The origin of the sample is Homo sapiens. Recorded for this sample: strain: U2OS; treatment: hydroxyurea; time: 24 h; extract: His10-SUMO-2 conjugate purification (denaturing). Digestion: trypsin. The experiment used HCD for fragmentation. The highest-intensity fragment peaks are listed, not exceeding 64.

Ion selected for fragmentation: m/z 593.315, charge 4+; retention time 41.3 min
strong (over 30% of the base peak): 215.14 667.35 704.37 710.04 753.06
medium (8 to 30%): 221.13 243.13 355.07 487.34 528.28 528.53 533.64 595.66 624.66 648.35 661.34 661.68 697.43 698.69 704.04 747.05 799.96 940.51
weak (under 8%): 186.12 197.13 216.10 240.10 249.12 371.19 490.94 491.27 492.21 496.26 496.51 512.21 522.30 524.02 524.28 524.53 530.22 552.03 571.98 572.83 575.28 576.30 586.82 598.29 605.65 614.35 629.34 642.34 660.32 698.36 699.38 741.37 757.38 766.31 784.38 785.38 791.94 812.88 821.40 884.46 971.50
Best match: LEQGGTADGLRERELEEIRAK, probability 0.90
Modifications: none
Formula: C98H168N32O36
Intensity explained: 51%
Protein match: U4/U6.U5 tri-snRNP-associated protein 1 (SART1, O43290)
Residues: 351-371
Fragment annotation: {"y4": 487.34, "y13++": 799.96, "y13+++": 533.64, "y14+++": 571.98, "y15+++": 595.66, "y16+++": 629.34, "y17+++": 648.35, "y18+++": 667.35, "y19+++": 710.04, "y20+++": 753.06, "b2": 243.13, "b3": 371.19, "a2": 215.14, "int GGT": 216.10, "int EREL": 528.28}